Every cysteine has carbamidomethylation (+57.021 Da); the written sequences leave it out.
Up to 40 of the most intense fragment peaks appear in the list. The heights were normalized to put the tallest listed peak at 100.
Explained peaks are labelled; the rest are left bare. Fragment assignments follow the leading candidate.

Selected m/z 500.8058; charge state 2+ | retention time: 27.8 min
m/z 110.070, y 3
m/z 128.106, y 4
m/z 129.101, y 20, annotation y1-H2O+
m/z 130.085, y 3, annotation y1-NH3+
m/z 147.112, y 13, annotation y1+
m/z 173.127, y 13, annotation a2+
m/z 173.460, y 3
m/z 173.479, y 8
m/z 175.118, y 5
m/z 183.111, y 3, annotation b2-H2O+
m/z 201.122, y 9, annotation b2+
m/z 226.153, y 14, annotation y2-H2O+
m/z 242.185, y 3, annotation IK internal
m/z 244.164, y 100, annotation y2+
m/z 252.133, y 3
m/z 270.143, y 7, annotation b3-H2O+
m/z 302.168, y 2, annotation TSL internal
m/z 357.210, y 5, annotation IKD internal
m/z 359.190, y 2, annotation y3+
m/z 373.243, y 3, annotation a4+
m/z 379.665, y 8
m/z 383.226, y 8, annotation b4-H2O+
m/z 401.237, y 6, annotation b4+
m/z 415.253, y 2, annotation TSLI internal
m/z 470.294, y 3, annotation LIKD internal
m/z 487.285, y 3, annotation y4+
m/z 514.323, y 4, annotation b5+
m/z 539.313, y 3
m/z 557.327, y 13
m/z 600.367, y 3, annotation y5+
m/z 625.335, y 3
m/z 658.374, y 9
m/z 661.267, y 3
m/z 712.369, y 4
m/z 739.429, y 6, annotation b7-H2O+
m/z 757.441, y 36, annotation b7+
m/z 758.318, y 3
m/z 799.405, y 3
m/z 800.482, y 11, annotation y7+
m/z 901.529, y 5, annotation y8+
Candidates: {"VTSLIKDPK": "very high, 99%"}
Chemical formula: C45H81N11O14
Calculated mass: 999.5964 Da
Error: +0.6 ppm
Share of listed intensity explained: 80%
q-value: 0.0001
From protein: ATP synthase peripheral stalk subunit OSCP, mitochondrial (ROHU_018661, A0A498NAQ8)
Position in protein: 62-70
Organism: Labeo rohita
Observed mass: 999.597 Da
Residues the ladder does not order: S3-L4

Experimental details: The sample was obtained from Labeo rohita. The sample: material: intestine tissue; treatment: vehicle (PBS injection); time: 48 hours post infection. Digestion protease: trypsin. For these measurements the instrument was Orbitrap Fusion and fragmentation was done by HCD.